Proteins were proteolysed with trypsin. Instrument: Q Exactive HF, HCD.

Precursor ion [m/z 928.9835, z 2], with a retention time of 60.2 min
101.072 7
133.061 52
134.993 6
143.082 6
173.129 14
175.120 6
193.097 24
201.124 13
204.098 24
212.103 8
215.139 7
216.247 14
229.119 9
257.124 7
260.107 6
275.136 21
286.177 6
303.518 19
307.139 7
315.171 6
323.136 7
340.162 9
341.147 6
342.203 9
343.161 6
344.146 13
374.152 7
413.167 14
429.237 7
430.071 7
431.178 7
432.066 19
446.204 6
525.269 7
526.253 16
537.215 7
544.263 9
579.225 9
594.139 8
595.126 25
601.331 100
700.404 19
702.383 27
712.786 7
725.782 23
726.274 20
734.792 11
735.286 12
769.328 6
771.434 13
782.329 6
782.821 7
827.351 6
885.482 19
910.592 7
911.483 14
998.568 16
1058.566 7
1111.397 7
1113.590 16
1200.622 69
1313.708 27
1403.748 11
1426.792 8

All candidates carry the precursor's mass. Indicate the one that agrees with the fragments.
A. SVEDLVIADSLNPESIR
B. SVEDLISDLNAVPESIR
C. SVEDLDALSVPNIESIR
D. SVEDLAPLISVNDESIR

B, sequence SVEDLISDLNAVPESIR. Series b and y, matched ions: 7 for A, 12 for B, 6 for C and 6 for D.

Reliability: secure
Explained peaks:
* 175.120 = y1
* 342.203 = int DLI
* 343.161 = int DLN
* 344.146 = int VED
* 413.167 = b4-H2O
* 429.237 = int DLIS
* 431.178 = b4
* 526.253 = b5-H2O
* 544.263 = b5
* 601.331 = y5
* 700.404 = y6
* 771.434 = y7
* 885.482 = y8
* 998.568 = y9
* 1113.590 = y10
* 1200.622 = y11
* 1313.708 = y12
* 1426.792 = y13